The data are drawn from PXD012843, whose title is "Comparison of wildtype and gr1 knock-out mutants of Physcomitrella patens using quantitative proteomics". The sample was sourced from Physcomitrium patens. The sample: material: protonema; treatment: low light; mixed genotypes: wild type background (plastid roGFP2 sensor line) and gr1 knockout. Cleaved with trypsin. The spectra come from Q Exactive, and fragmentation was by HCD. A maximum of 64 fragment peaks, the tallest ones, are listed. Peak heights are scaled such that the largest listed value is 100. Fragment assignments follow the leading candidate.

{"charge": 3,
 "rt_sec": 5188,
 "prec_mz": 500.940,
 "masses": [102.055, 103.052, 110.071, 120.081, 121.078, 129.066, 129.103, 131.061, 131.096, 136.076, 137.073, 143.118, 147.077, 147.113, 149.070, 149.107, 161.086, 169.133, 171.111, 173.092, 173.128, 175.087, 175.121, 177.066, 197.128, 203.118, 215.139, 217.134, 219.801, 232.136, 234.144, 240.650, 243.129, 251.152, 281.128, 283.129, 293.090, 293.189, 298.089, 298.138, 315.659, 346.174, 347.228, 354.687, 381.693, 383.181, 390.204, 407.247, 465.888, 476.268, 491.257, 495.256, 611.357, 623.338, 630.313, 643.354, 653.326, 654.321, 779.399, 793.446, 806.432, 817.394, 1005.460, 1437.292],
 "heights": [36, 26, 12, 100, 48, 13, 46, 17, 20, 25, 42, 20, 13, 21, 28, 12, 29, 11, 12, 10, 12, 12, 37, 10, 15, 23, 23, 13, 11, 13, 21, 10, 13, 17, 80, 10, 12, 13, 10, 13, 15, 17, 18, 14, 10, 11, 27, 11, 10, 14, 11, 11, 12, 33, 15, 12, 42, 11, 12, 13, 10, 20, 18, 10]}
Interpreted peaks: {"immonium E": 102.055, "immonium H": 110.071, "immonium F": 120.081, "y1-18": 129.103, "y1": 147.113, "y2": 234.144, "b6-17^2+": 346.174, "y3": 347.228, "b6^2+": 354.687, "b7-17^2+": 381.693, "b7^2+": 390.204, "y4": 476.268, "b4-17": 491.257, "prec-17^3+": 495.256, "y5": 623.338, "y11^2+": 630.313, "b7": 779.399, "y7": 793.446}
Interpretation: KLEHAEAVFELSK
ID confidence: 0.99
Mods: none
Elemental formula: C68H109N17O21
Explained intensity: 33%
Bond coverage: 8 of 12
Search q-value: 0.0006
Taxon: Physcomitrium patens
Neutral mass: 1499.798 Da
Residues whose order the peaks leave open: K1-L2, E3-E6